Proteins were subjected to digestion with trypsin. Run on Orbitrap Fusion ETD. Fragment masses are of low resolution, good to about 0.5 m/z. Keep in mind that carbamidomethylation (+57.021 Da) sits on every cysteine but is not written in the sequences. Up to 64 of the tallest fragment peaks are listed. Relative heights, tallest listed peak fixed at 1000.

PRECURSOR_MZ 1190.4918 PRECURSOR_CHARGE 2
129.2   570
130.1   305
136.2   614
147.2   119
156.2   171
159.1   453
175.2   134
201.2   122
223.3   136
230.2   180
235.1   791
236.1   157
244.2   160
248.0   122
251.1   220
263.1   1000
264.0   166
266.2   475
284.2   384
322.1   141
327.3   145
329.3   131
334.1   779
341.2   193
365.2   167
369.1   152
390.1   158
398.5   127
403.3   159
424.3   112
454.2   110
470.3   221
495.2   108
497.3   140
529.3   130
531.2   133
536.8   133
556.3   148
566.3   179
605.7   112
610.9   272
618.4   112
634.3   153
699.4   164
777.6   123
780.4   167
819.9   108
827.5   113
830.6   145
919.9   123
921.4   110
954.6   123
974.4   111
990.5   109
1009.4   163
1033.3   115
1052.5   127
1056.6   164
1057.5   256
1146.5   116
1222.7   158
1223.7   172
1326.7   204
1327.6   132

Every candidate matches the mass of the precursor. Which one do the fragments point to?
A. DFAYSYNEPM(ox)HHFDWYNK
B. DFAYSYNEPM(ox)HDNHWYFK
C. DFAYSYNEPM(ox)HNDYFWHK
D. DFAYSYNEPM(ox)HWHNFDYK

Answer: C

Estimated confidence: almost certain
Fragment assignments: y(1)-H2O 129.2, Y immonium 136.2, y(1) 147.2, W immonium 159.1, a(2) 235.1, b(2) 263.1, y(2)-H2O 266.2, y(2) 284.2, b(3) 334.1, y(3) 470.3, b(4) 497.3, a(5) 556.3, b(5)-H2O 566.3, y(5) 780.4, b(8) 990.5, y(7) 1009.4, y(8) 1146.5